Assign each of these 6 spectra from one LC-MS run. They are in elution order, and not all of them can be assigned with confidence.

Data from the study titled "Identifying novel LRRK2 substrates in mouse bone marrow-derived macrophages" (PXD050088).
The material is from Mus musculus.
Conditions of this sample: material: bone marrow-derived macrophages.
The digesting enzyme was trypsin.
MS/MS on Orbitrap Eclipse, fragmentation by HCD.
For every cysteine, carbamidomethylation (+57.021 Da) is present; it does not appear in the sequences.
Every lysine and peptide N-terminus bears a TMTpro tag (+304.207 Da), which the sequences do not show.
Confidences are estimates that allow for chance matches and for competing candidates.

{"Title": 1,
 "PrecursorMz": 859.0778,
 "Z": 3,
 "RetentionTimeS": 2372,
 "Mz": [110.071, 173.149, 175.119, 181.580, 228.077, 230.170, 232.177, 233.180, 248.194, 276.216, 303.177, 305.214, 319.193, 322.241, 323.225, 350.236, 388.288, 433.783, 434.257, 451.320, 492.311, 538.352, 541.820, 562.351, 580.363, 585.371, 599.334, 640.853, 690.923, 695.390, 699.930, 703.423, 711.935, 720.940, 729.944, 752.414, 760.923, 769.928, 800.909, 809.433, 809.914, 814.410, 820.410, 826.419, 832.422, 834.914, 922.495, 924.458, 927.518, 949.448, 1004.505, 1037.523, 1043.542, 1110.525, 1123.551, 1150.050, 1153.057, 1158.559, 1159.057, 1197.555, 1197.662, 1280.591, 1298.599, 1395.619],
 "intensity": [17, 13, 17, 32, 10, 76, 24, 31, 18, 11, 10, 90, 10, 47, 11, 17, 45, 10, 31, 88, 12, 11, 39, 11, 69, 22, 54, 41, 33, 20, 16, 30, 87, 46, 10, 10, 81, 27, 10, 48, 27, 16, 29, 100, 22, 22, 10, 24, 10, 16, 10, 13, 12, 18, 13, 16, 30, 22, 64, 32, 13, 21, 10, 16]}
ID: EKTDDT[Phospho]SGEDNDEK (prob. 95%)
Calculated mass: 2574.2156 Da
Backbone bonds with an ion: 11 of 13
Source protein: Nuclear receptor corepressor 2 (Ncor2, Q9WU42)
Residues: 544-557
Measured neutral mass: 2574.212 Da
Fragment ions:
m/z 305.214: intact tag
m/z 433.783: b_2 2+
m/z 434.257: b_1
m/z 451.320: y_1
m/z 541.820: b_4 2+
m/z 562.351: y_2-H2O
m/z 580.363: y_2
m/z 599.334: b_5 2+
m/z 640.853: b_6-H3PO4 2+
m/z 695.390: y_3
m/z 809.433: y_4
m/z 826.419: precursor-H3PO4 3+
m/z 834.914: b_10-H3PO4 2+
m/z 924.458: y_5
m/z 949.448: b_12-H3PO4 2+
m/z 1110.525: y_7
m/z 1197.555: y_8
m/z 1197.662: b_5
m/z 1280.591: y_9-H3PO4
m/z 1395.619: y_10-H3PO4

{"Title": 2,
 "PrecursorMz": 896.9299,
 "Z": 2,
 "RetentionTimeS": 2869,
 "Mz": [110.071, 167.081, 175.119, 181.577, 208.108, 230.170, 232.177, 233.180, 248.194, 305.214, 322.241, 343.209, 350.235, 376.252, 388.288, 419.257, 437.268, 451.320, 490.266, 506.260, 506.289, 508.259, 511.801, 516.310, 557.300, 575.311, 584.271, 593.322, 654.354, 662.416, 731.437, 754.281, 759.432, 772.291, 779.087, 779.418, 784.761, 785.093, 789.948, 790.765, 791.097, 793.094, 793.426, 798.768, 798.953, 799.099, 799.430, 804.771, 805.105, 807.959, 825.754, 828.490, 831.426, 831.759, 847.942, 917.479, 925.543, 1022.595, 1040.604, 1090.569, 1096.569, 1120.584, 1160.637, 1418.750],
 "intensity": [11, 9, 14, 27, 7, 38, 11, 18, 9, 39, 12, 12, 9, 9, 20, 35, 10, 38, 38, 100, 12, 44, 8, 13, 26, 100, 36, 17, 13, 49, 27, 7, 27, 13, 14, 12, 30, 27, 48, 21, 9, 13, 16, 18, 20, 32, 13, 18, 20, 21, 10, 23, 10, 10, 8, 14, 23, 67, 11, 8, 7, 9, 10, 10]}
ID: NSS[Phospho]PPPS[Phospho]PNK (prob. 99%)
Calculated mass: 1791.8455 Da
Backbone bonds with an ion: 4 of 9
Source protein: Plasma membrane calcium-transporting ATPase 1 (Atp2b1, G5E829)
Residues: 1176-1185
Measured neutral mass: 1791.845 Da
Fragment ions:
m/z 305.214: intact tag
m/z 419.257: b_1
m/z 451.320: y_1
m/z 506.289: b_2
m/z 511.801: y_7-H3PO4 2+
m/z 575.311: b_3-H3PO4
m/z 662.416: y_3
m/z 731.437: y_4-H3PO4
m/z 828.490: y_5-H3PO4
m/z 847.942: precursor-H3PO4 2+
m/z 925.543: y_6-H3PO4
m/z 1022.595: y_7-H3PO4

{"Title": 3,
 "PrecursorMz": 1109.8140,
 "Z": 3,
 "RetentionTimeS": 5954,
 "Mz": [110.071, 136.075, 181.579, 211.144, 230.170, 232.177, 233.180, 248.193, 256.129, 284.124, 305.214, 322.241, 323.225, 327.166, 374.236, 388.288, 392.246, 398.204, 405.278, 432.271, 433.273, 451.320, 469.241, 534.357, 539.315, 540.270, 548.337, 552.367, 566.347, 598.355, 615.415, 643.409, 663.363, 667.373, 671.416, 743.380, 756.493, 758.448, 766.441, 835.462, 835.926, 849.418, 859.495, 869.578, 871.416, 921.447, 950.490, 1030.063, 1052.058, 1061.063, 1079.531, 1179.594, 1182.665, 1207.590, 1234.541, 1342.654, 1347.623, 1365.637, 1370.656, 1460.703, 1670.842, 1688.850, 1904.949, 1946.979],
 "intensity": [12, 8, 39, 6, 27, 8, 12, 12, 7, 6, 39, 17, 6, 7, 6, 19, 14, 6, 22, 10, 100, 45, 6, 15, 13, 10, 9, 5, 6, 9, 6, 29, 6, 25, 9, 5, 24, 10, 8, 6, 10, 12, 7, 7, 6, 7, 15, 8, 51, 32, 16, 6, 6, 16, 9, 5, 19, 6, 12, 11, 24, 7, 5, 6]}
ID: SFQVS[Phospho]DEQYPDAT[Phospho]DEDLTSHM[Oxidation]K (prob. 35%); or SFQVS[Phospho]DEQYPDATDEDLTS[Phospho]HM[Oxidation]K (prob. 35%); or SFQVS[Phospho]DEQYPDATDEDLT[Phospho]SHM[Oxidation]K (prob. 20%)
The site of the modification is ambiguous.
Source protein: Osteopontin (Spp1, P10923)
Residues: 158-179
Measured neutral mass: 3326.420 Da
Fragment ions (best match):
m/z 110.071: imm(H)
m/z 136.075: imm(Y)
m/z 284.124: internal-PDA
m/z 305.214: intact tag
m/z 392.246: b_1
m/z 451.320: y_1
m/z 534.357: y_2-CH4SO
m/z 539.315: b_2
m/z 598.355: y_2
m/z 667.373: b_3
m/z 671.416: y_3-CH4SO
m/z 758.448: y_4-CH4SO
m/z 766.441: b_4
m/z 835.462: b_5-H3PO4
m/z 859.495: y_5-CH4SO
m/z 950.490: b_6-H3PO4
m/z 1079.531: b_7-H3PO4
m/z 1207.590: b_8-H3PO4
m/z 1370.656: b_9-H3PO4

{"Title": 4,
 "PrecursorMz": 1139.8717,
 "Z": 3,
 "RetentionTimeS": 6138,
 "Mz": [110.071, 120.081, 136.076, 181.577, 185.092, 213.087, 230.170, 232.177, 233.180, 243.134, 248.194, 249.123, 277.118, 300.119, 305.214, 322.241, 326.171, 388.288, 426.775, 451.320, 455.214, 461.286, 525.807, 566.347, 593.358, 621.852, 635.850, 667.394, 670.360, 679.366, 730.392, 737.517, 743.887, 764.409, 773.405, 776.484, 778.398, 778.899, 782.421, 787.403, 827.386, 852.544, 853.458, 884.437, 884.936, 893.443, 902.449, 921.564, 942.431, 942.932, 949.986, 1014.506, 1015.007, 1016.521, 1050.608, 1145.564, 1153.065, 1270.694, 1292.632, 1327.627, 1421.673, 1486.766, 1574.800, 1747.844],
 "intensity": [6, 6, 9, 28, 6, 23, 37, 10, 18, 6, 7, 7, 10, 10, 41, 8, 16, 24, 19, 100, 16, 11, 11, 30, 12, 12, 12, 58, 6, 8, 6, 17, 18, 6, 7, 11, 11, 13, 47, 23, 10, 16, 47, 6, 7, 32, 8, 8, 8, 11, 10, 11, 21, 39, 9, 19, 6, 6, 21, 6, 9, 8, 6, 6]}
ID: KDS[Phospho]EGYSESPDLEFEYADTDK (prob. 99%)
Calculated mass: 3416.6006 Da
Backbone bonds with an ion: 12 of 20
Source protein: Striatin-interacting protein 1 (Strip1, Q8C079)
Residues: 57-77
Measured neutral mass: 3416.593 Da
Fragment ions:
m/z 120.081: imm(F)
m/z 136.076: imm(Y)
m/z 185.092: internal-SP
m/z 213.087: internal-PD
m/z 243.134: internal-LE
m/z 249.123: internal-EF-CO
m/z 277.118: internal-EF
m/z 300.119: internal-SPD
m/z 305.214: intact tag
m/z 326.171: internal-PDL
m/z 426.775: b_2 2+
m/z 451.320: y_1
m/z 455.214: internal-PDLE
m/z 461.286: b_3-H3PO4 2+
m/z 525.807: b_4-H3PO4 2+
m/z 566.347: y_2
m/z 635.850: b_6-H3PO4 2+
m/z 667.394: y_3
m/z 679.366: b_7-H3PO4 2+
m/z 737.517: b_1
m/z 743.887: b_8-H3PO4 2+
m/z 764.409: y_4-H2O
m/z 782.421: y_4
m/z 787.403: b_9-H3PO4 2+
m/z 827.386: b_9-H2O 2+
m/z 852.544: b_2
m/z 853.458: y_5
m/z 893.443: b_11-H3PO4 2+
m/z 921.564: b_3-H3PO4
m/z 942.431: b_11 2+
m/z 942.932: b_11 2+ M+1
m/z 949.986: b_12-H3PO4 2+
m/z 1014.506: b_13-H3PO4 2+
m/z 1015.007: b_13-H3PO4 2+ M+1
m/z 1016.521: y_6
m/z 1050.608: b_4-H3PO4
m/z 1145.564: y_7
m/z 1270.694: b_6-H3PO4
m/z 1292.632: y_8
m/z 1421.673: y_9
m/z 1486.766: b_8-H3PO4

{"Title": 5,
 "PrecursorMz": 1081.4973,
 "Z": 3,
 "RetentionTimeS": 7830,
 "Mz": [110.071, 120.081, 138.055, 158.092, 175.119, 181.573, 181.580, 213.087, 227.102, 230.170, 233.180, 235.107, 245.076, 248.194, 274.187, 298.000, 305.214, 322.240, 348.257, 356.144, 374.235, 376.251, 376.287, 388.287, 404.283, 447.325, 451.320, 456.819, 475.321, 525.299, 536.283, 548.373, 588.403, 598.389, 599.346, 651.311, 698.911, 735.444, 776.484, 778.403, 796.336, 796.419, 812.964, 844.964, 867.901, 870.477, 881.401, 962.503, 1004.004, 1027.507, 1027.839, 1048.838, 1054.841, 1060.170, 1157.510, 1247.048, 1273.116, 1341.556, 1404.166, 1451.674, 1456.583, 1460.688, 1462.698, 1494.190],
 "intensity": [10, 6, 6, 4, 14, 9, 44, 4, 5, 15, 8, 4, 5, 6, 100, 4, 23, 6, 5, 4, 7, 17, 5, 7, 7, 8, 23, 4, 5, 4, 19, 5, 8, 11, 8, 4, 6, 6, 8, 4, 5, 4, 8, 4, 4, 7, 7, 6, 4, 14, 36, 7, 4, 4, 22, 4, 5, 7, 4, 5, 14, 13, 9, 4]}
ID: AVLM[Oxidation]IRTPEELDDS[Phospho]DFETEDFDVR (prob. 99%)
Calculated mass: 3241.4699 Da
Backbone bonds with an ion: 11 of 23
Source protein: Catenin alpha-1 (Ctnna1, P26231)
Residues: 628-651
Measured neutral mass: 3241.470 Da
Fragment ions:
m/z 120.081: imm(F)
m/z 158.092: y_1-NH3
m/z 175.119: y_1
m/z 274.187: y_2
m/z 305.214: intact tag
m/z 348.257: a_1
m/z 356.144: internal-PEE
m/z 376.251: b_1
m/z 447.325: a_2
m/z 475.321: b_2
m/z 536.283: y_4
m/z 588.403: b_3
m/z 651.311: y_5
m/z 735.444: b_4
m/z 844.964: b_12 2+
m/z 881.401: y_7
m/z 1048.838: precursor-H3PO4 3+
m/z 1060.170: precursor-CH4SO 3+
m/z 1157.510: y_9
m/z 1341.556: y_11-H3PO4
m/z 1456.583: y_12-H3PO4

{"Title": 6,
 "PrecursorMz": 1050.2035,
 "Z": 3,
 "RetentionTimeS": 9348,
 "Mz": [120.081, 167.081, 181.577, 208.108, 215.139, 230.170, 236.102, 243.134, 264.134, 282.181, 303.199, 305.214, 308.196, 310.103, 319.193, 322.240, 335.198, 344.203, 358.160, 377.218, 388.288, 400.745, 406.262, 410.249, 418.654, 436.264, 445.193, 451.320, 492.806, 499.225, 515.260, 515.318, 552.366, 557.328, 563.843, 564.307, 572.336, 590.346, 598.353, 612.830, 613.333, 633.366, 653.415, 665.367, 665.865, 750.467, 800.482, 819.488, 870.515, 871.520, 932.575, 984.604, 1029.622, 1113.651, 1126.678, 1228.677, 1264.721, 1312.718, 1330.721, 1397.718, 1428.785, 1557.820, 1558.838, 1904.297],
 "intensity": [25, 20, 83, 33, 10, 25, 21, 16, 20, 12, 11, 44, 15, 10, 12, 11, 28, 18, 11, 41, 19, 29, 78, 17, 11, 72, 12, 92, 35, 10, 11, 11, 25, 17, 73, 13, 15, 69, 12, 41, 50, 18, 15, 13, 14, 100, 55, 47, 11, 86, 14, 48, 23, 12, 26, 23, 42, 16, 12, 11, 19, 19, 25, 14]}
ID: TPSPLALEDTVELSS[Phospho]PPLS[Phospho]PTTK (prob. 75%); or TPSPLALEDTVELS[Phospho]SPPLS[Phospho]PTTK (prob. 25%)
The site of the modification is ambiguous.
Source protein: Lymphocyte-specific protein 1 (Lsp1, P19973)
Residues: 166-188
Measured neutral mass: 3147.589 Da
Fragment ions (best match):
m/z 215.139: internal-LE-CO
m/z 243.134: internal-LE
m/z 282.181: internal-PLA
m/z 305.214: intact tag
m/z 308.196: internal-PPL
m/z 358.160: internal-LED
m/z 406.262: b_1
m/z 410.249: y_5-H3PO4 2+
m/z 445.193: internal-EDTV
m/z 451.320: y_1
m/z 515.318: y_7-H3PO4 2+
m/z 552.366: y_2
m/z 563.843: y_8-H3PO4 2+
m/z 564.307: y_7 2+
m/z 572.336: b_3-H2O
m/z 590.346: b_3
m/z 612.830: y_8 2+
m/z 613.333: y_8 2+ M+1
m/z 653.415: y_3
m/z 750.467: y_4
m/z 800.482: b_5
m/z 819.488: y_5-H3PO4
m/z 871.520: b_6
m/z 932.575: y_6-H3PO4
m/z 984.604: b_7
m/z 1029.622: y_7-H3PO4
m/z 1113.651: b_8
m/z 1126.678: y_8-H3PO4
m/z 1228.677: b_9
m/z 1428.785: b_11
m/z 1557.820: b_12